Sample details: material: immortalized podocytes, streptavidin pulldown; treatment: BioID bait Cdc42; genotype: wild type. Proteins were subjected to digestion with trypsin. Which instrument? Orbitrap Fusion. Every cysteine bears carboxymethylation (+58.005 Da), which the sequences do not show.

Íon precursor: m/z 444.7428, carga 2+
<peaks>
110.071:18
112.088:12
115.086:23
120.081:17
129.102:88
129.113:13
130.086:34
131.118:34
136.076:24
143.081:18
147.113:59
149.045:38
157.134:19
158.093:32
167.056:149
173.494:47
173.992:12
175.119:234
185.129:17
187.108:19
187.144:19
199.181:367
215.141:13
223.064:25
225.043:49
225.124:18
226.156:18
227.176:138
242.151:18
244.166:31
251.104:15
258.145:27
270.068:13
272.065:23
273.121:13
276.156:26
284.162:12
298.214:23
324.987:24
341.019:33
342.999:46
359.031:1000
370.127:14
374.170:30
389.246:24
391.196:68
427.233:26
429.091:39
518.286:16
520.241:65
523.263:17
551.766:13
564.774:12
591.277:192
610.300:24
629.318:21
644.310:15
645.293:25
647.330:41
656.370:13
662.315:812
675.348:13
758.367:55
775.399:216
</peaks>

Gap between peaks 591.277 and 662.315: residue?
Gap: 71.038 | Match: alanine (A) | Residue mass: 71.037

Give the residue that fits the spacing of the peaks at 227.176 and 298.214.
Observed 71.038, residue mass 71.037, matched to alanine (A).

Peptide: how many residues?
8 residues in total.

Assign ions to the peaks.
- 175.119: y1
- 391.196: y3
- 520.241: y4
- 591.277: y5
- 662.315: y6
- 775.399: y7
- 227.176: b2
- 298.214: b3
- 158.093: y1-NH3
- 273.121: y2-NH3
- 374.170: y3-NH3
- 644.310: y6-H2O
- 645.293: y6-NH3
- 758.367: y7-NH3
- 199.181: a2
- 115.086: int(AA-CO)
- 143.081: int(AA)
- 157.134: int(LA-CO)
- 185.129: int(LA)
- 112.088: R-NH3 immonium
- 129.113: R immonium

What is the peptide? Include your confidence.
ILAAETDR
ID confidence: 0.99